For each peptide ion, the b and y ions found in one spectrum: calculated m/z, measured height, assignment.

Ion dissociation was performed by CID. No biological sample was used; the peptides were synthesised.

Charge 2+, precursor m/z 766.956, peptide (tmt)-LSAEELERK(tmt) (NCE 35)
343.254 430 b1
376.276 999 y1
387.755 40 y4^2+
430.286 310 b2
452.277 170 y5^2+
501.323 240 b3
516.798 40 y6^2+
532.377 949 y2
552.317 70 y7^2+
579.322 240 b8^2+
595.833 170 y8^2+
630.366 859 b4
661.419 190 y3
759.409 539 b5
774.503 410 y4
872.493 360 b6
903.546 619 y5
1001.535 969 b7
1032.589 320 y6
1103.626 340 y7
1157.636 589 b8
1190.658 879 y8

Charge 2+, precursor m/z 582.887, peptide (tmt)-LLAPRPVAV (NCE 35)
189.123 20 y2
343.254 529 b1
385.245 140 y4
390.768 460 b5^2+
439.295 20 b6^2+
456.338 519 b2
488.829 220 b7^2+
524.347 380 b8^2+
527.375 789 b3
541.346 40 y5
624.428 30 b4
638.398 450 y6
709.436 529 y7
780.529 150 b5
822.520 999 y8
976.651 10 b7

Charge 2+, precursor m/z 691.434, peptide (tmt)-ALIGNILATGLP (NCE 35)
811.524 333 b6
924.608 333 b7
995.645 666 b8
1153.714 999 b10
1266.798 333 b11

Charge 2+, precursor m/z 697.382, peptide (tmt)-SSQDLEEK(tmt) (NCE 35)
317.202 60 b1
376.276 360 y1
404.234 30 b2
495.769 20 y6^2+
505.318 260 y2
532.293 60 b3
539.285 40 y7^2+
634.361 160 y3
647.320 999 b4
747.445 709 y4
760.404 120 b5
862.472 180 y5
889.446 290 b6
990.531 70 y6
1018.489 220 b7
1077.562 120 y7

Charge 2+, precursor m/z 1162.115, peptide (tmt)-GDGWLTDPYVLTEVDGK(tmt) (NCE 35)
376.276 20 y1
402.219 100 b2
433.297 230 y2
459.240 10 b3
548.324 20 y3
645.319 70 b4
647.393 40 y4
758.403 90 b5
776.435 30 y5
859.451 50 b6
877.483 70 y6
974.478 999 b7
990.567 100 y7
1089.635 40 y8
1234.594 30 b9
1252.699 10 y9
1333.663 60 b10
1349.751 789 y10
1446.747 40 b11
1464.778 60 y11
1547.794 10 b12
1565.826 60 y12
1676.837 20 b13
1678.910 30 y13
1775.905 20 b14
1890.932 120 b15
1922.011 60 y15

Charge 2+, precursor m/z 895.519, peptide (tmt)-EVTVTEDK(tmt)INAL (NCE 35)
359.213 230 b1
430.266 50 y4
458.281 200 b2
516.300 10 y7^2+
559.329 270 b3
658.397 330 b4
666.882 30 y10^2+
680.890 559 b8^2+
716.416 40 y11^2+
737.432 539 b9^2+
759.445 140 b5
787.524 779 y5
794.453 689 b10^2+
829.972 999 b11^2+
888.488 10 b6
902.551 90 y6
1003.515 749 b7
1031.593 120 y7
1132.641 400 y8
1231.710 160 y9
1332.757 260 y10
1360.772 20 b8
1431.826 160 y11
1473.856 20 b9

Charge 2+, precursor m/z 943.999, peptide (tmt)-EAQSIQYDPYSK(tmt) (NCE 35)
359.213 30 b1
376.276 30 y1
430.250 30 b2
463.308 50 y2
558.308 70 b3
645.341 80 b4
723.424 999 y4
758.425 90 b5
838.451 70 y5
886.483 120 b6
1001.514 60 y6
1049.547 70 b7
1129.573 70 y7
1164.573 759 b8
1242.657 30 y8
1329.689 50 y9
1424.690 20 b10
1457.747 20 y10
1511.722 10 b11
1528.785 30 y11

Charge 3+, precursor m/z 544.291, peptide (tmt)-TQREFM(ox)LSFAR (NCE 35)
480.257 333 y4
508.747 333 y8^2+
593.341 666 y5
619.824 333 b8^2+
693.358 666 b9^2+
728.876 999 b10^2+

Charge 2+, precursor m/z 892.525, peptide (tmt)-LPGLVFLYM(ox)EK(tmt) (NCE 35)
343.254 569 b1
376.276 120 y1
440.307 10 b2
497.328 30 b3
505.318 70 y2
610.413 150 b4
652.354 70 y3
709.481 200 b5
721.402 549 y10^2+
815.417 220 y4
856.549 120 b6
928.501 100 y5
969.633 130 b7
1075.570 290 y6
1132.697 80 b8
1174.638 90 y7
1279.732 30 b9
1287.722 20 y8
1344.744 80 y9
1408.775 70 b10
1441.796 999 y10